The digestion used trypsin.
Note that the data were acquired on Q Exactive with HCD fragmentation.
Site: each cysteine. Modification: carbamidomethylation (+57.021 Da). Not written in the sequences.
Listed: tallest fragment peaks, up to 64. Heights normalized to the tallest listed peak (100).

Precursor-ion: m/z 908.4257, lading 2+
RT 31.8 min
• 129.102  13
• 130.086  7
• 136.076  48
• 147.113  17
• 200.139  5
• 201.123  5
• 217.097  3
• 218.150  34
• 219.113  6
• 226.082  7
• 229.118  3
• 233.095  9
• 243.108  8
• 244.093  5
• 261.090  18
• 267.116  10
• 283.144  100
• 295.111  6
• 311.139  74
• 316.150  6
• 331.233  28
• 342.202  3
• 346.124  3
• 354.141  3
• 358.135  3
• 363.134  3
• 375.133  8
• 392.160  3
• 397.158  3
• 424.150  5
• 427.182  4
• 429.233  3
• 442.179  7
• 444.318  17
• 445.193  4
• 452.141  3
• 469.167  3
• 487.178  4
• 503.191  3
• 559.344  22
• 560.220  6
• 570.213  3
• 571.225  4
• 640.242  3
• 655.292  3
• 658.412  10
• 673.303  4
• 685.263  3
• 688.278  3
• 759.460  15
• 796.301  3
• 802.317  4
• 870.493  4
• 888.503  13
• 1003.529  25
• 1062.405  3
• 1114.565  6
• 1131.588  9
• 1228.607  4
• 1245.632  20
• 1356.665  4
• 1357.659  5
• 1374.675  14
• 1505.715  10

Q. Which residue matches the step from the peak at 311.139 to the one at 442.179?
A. The gap equals 131.040 and corresponds to methionine (M), which has a residue mass of 131.040.

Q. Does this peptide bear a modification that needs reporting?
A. No, there is none to report.

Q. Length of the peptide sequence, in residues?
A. The peptide has 15 residues.

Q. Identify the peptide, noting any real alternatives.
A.
  FYMENQDETVDIIAK | 99%

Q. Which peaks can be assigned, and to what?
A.
  129.102 y1-H2O
  130.086 y1-NH3
  136.076 imm(Y)
  147.113 y1
  200.139 y2-H2O
  201.123 y2-NH3
  218.150 y2
  226.082 int. EN-H2O
  229.118 int. DI
  233.095 int. ME-CO
  243.108 int. NQ
  244.093 int. EN
  261.090 int. ME
  267.116 int. YM-CO
  283.144 a2
  295.111 int. YM
  311.139 b2
  316.150 int. TVD
  331.233 y3
  342.202 int. DII
  346.124 int. DET
  358.135 int. NQD
  375.133 int. MEN
  424.150 int. YME
  429.233 int. TVDI
  442.179 b3
  444.318 y4
  445.193 int. DETV
  487.178 int. ENQD
  503.191 int. MENQ
  559.344 y5
  571.225 b4
  658.412 y6
  685.263 b5
  759.460 y7
  796.301 b6-NH3
  870.493 y8-H2O
  888.503 y8
  1003.529 y9
  1114.565 y10-NH3
  1131.588 y10
  1228.607 y11-NH3
  1245.632 y11
  1356.665 y12-H2O
  1357.659 y12-NH3
  1374.675 y12
  1505.715 y13

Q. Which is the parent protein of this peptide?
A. Extracellular solute-binding protein family 3 (Cthe_2789, A3DJ59, Acetivibrio thermocellus), residues 263 to 277.